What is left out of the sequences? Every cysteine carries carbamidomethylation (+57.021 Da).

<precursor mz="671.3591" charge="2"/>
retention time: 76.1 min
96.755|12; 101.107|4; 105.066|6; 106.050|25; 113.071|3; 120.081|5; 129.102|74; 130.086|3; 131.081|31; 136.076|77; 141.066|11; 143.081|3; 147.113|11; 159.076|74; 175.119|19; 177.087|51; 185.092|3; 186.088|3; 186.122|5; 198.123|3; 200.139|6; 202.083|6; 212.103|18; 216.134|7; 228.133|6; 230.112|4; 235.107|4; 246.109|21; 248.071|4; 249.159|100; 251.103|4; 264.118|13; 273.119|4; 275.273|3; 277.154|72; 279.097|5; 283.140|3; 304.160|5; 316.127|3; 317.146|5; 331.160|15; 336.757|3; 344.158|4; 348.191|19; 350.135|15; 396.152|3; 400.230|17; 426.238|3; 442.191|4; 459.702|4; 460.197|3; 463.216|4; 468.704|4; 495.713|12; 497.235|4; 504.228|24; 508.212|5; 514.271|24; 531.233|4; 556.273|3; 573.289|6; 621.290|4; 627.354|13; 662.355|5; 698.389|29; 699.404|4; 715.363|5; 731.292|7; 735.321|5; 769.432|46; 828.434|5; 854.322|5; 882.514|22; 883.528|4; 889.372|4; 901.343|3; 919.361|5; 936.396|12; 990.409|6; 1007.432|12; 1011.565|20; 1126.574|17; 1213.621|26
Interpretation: KSDELAAINPQR - very high
Calculated monoisotopic mass: 1340.7048 Da; Error: -0.9 ppm; Intensity explained: 25%; Cleavages seen: 10 of 11; Observed mass: 1340.704 Da; Order not shown by the fragments: P10-Q11
Assignments: y(1)+ = 175.119; y(3)+ = 400.230; y(4)+ = 514.271; y(5)+ = 627.354; y(6)+ = 698.389; y(7)+ = 769.432; y(8)+ = 882.514; y(9)+ = 1011.565; y(10)+ = 1126.574; y(11)+ = 1213.621; b(2)+ = 216.134; b(3)+ = 331.160; b(4)+ = 460.197; b(5)+ = 573.289; b(7)+ = 715.363; b(8)+ = 828.434; b(2)-H2O+ = 198.123; b(4)-H2O+ = 442.191; a(1)+ = 101.107; parent-H2O++ = 662.355
Further peaks fit a co-eluting peptide: IYADSANSNAASAS [z=2] - y(1)+ = 106.050; y(2)+ = 177.087; y(3)+ = 264.118; b(2)+ = 277.154; b(3)+ = 348.191; b(4)+ = 463.216; b(6)+ = 621.290

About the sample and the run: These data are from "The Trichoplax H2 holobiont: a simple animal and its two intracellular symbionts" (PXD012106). Derived from Trichoplax sp. H2. Conditions of this sample: material: whole animals. The digesting enzyme was trypsin. Tandem mass spectra were obtained on Q Exactive by means of HCD fragmentation.